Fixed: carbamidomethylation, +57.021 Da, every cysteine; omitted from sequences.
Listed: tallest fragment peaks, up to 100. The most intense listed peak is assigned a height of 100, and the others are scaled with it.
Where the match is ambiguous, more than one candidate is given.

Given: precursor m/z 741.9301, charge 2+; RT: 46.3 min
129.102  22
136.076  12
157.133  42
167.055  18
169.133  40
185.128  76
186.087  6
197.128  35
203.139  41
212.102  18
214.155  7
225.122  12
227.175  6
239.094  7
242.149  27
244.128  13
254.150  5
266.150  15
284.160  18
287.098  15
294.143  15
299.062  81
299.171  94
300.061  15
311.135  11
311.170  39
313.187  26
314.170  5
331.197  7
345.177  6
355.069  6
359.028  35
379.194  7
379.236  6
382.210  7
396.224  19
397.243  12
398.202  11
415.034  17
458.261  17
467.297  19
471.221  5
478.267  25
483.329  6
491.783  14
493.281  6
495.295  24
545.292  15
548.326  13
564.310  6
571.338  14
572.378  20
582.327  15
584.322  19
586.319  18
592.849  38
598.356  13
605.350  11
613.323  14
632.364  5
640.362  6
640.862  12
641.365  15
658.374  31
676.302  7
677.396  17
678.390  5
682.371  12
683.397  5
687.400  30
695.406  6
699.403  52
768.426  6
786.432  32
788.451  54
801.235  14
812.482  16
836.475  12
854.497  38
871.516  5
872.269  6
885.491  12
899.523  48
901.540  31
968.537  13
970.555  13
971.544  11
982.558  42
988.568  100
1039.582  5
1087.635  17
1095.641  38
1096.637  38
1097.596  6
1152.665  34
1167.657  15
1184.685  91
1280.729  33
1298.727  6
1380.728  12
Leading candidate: LANPVSLTDKIQLA
P(correct): 0.99
Theoretical neutral mass: 1481.8453 Da | Matched intensity: 59% | Residues the ladder does not order: L1-A2, L13-A14
Interpreted peaks: 203.139 is y2; 331.197 is y3; 572.378 is y5; 687.400 is y6; 788.451 is y7; 901.540 is y8; 988.568 is y9; 1087.635 is y10; 1184.685 is y11; 592.849 is y11²⁺; 1298.727 is y12; 185.128 is b2; 299.171 is b3; 396.224 is b4; 495.295 is b5; 582.327 is b6; 695.406 is b7; 1039.582 is b10; 1152.665 is b11; 1280.729 is b12; 640.862 is b12²⁺; 313.187 is y3-H2O; 314.170 is y3-NH3; 970.555 is y9-H2O; 971.544 is y9-NH3; 1167.657 is y11-NH3; 641.365 is y12-NH3²⁺; 379.194 is b4-NH3; 478.267 is b5-NH3; 564.310 is b6-H2O; 677.396 is b7-H2O; 678.390 is b7-NH3; 157.133 is a2; 467.297 is a5; 169.133 is internal-PV-CO; 186.087 is internal-AN; 197.128 is internal-PV; 212.102 is internal-NP; 214.155 is internal-IQ-CO; 242.149 is internal-IQ; 244.128 is internal-DK; 266.150 is internal-PVS-H2O; 284.160 is internal-PVS; 311.170 is internal-NPV; 345.177 is internal-TDK; 382.210 is internal-ANPV; 397.243 is internal-PVSL; 398.202 is internal-NPVS; 458.261 is internal-LTDK; 483.329 is internal-KIQL; 613.323 is internal-PVSLTD

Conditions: Sample: Homo sapiens. Which fragmentation method? HCD.